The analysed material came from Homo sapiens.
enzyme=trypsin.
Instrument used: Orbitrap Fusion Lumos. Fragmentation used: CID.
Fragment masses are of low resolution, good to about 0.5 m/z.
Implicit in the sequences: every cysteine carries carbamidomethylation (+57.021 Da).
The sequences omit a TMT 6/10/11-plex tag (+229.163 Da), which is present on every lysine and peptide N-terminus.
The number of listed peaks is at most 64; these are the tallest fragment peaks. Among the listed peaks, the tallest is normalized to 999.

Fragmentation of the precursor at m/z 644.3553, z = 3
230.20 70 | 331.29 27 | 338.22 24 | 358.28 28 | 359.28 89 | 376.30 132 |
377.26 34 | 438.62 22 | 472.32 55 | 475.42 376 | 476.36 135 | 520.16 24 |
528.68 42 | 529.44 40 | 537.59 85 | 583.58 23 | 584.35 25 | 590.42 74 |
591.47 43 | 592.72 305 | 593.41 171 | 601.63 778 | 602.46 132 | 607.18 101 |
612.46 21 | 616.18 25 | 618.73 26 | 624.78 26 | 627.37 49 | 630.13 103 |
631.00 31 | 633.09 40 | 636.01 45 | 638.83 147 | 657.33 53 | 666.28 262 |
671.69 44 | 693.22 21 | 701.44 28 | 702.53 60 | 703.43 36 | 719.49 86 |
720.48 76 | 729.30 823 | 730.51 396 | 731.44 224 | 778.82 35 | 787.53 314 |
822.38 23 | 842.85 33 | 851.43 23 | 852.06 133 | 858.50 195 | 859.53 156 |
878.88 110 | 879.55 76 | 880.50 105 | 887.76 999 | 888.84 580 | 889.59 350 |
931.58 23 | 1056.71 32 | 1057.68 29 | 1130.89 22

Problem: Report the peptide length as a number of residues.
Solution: 12 residues in total.

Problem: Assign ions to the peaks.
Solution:
- 331.29: a1+
- 359.28: b1+
- 376.30: y1+
- 377.26: y1+ isotope
- 472.32: b2+
- 475.42: y2+
- 476.36: y2+ isotope
- 537.59: y7++
- 590.42: y3+
- 601.63: y8++
- 607.18: b8++
- 666.28: y9++
- 701.44: y4-H2O+
- 719.49: y4+
- 729.30: b10++
- 858.50: b5+

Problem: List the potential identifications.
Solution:
1) ELEEQPTREDVK	confident

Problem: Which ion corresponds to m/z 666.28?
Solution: The peak at m/z 666.28 is y9++: the last 9 residues (EQPTREDVK), charge 2+.

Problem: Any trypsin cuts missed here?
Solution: 1 found, after R8.

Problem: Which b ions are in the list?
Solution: b1, b2, b5, b8 and b10.